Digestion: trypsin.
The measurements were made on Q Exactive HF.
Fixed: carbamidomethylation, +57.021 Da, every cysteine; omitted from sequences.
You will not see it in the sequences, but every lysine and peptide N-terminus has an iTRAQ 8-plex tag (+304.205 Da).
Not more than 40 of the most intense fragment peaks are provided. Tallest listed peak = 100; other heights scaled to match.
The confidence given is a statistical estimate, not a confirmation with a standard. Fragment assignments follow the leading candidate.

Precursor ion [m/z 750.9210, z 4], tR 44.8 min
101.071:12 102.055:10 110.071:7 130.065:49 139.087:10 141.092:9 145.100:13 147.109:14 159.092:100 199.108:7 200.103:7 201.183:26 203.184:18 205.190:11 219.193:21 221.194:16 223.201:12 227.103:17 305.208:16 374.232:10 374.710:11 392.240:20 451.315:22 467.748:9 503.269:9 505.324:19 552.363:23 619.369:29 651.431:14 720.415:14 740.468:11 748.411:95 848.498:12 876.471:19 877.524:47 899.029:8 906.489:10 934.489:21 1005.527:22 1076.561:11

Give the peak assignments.
imm Q = 101.071, imm E = 102.055, imm W = 159.092, PE-CO internal = 199.108, AQ internal = 200.103, PE internal = 227.103, b1 = 392.240, y1 = 451.315, b2 = 505.324, y2 = 552.363, b3 = 619.369, y3 = 651.431, a4 = 720.415, y8(2+) = 740.468, b4 = 748.411, y10(2+) = 848.498, y5 = 877.524, y11(2+) = 899.029, a5 = 906.489, b5 = 934.489, b6 = 1005.527, b7 = 1076.561

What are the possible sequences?
SINEWAAQTTDGKLPEVTK - 99%